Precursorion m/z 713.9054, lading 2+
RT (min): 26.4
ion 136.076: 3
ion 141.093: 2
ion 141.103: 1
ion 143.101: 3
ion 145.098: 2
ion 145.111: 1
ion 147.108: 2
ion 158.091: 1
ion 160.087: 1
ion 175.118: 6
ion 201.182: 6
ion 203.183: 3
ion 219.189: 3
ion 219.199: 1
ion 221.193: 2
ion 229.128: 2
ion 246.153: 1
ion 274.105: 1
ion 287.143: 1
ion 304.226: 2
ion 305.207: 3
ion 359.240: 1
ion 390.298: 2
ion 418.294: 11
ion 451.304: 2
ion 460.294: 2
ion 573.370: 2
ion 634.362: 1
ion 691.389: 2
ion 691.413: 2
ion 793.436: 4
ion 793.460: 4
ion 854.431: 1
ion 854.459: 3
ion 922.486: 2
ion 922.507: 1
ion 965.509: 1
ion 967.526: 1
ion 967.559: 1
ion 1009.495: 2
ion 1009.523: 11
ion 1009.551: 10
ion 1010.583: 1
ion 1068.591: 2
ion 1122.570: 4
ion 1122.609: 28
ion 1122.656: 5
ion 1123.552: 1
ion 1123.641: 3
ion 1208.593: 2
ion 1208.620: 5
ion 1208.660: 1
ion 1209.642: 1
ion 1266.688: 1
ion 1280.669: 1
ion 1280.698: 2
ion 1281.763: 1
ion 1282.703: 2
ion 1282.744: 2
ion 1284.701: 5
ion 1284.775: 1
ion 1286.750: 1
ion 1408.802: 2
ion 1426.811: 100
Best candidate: [iTRAQ8plex]-LSEGYLTLAR
Confidence: firm, 99%
Competing matches: nothing close
Molecular formula: C57[13C]7H107N16[15N]O19
Calculated mass: 1425.8134 Da
Error: -12.0 ppm
Matched intensity: 56%
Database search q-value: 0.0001
Protein match: 26S proteasome non-ATPase regulatory subunit 2 homolog (Ahy_A03g015199, A0A445E060)
Order not fixed by the main ion series: none
Peak identities:
y1: 175.118
y2: 246.153
y3: 359.240
y4: 460.294
y5: 573.370
y7: 793.460
y8: 922.507
y9: 1009.523
b1: 418.294
b3: 634.362
b4: 691.389
b5: 854.459
b6: 967.526
b7: 1068.591
y1-NH3: 158.091
y2-NH3: 229.128
a1: 390.298
precursor: 1426.811
internal SEG: 274.105
imm(Y): 136.076

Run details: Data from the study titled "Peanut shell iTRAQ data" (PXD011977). The sample analysed here came from Arachis hypogaea. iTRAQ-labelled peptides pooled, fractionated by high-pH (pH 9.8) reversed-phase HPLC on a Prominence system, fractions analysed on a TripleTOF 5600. Conditions of this sample: run type: fraction series; material: shell; extract: high-pH reversed-phase peptide fraction; itraq channels: mixed treatment conditions. Proteolytic enzyme: trypsin. What were the spectra measured on? TripleTOF 5600.